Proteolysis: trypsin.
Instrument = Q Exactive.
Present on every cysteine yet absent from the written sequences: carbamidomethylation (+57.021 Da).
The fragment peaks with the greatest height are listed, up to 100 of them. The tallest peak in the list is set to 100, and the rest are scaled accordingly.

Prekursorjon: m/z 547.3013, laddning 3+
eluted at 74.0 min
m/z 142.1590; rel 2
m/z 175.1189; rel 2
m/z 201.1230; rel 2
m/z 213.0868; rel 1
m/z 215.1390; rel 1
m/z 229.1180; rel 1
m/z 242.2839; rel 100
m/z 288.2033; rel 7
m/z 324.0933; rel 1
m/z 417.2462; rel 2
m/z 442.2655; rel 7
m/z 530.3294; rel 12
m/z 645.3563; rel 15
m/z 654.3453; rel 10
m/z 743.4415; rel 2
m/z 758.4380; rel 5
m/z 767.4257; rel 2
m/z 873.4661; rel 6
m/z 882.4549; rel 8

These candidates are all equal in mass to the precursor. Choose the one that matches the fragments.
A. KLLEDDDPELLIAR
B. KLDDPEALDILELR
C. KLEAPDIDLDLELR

The peptide is KLEAPDIDLDLELR (C).

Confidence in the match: confident
Assignments: 175.1189 [y1]; 288.2033 [y2]; 417.2462 [y3]; 530.3294 [y4]; 645.3563 [y5]; 758.4380 [y6]; 873.4661 [y7]; 442.2655 [b4]; 654.3453 [b6]; 767.4257 [b7]; 882.4549 [b8]; 201.1230 [int. DI-28]; 213.0868 [int. PD]; 229.1180 [int. DI]